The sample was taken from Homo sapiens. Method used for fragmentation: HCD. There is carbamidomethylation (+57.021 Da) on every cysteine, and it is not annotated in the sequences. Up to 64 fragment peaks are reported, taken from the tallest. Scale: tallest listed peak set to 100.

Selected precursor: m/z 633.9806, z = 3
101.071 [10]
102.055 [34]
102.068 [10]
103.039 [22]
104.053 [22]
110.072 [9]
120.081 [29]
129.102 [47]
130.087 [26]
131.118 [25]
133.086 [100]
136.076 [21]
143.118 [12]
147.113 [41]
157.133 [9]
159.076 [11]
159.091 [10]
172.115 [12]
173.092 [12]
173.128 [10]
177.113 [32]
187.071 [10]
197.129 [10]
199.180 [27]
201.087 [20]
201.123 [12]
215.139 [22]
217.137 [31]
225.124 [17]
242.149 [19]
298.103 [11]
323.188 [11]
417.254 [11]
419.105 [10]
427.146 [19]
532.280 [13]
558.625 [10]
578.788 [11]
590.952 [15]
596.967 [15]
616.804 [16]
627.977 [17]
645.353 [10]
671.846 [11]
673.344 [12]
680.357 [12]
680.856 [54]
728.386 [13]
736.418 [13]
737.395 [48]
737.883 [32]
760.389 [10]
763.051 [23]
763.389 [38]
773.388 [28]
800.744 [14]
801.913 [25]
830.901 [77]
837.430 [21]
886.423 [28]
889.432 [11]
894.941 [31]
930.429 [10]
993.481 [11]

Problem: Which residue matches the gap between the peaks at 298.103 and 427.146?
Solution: Delta = 129.043; match: glutamate (E) (residue mass 129.043).

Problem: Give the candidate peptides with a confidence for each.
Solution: [-17.0265]-QDAEIARLMEDLDRNK
ID confidence: firm, 99%

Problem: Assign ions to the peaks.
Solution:
101.071 → imm. Q
102.055 → imm. E
104.053 → imm. M
129.102 → y1-H2O
130.087 → y1-NH3
147.113 → y1
298.103 → b3
323.188 → y5(2+)
417.254 → y3
427.146 → b4
532.280 → y4
558.625 → y14(3+)
596.967 → y15(3+)
627.977 → precursor-H2O(3+)
645.353 → y5
671.846 → y11-H2O(2+)
680.856 → y11(2+)
728.386 → y12-H2O(2+)
737.395 → y12(2+)
760.389 → y6
801.913 → y13(2+)
837.430 → y14(2+)
886.423 → y15-NH3(2+)
889.432 → y7
894.941 → y15(2+)
993.481 → b9-H2O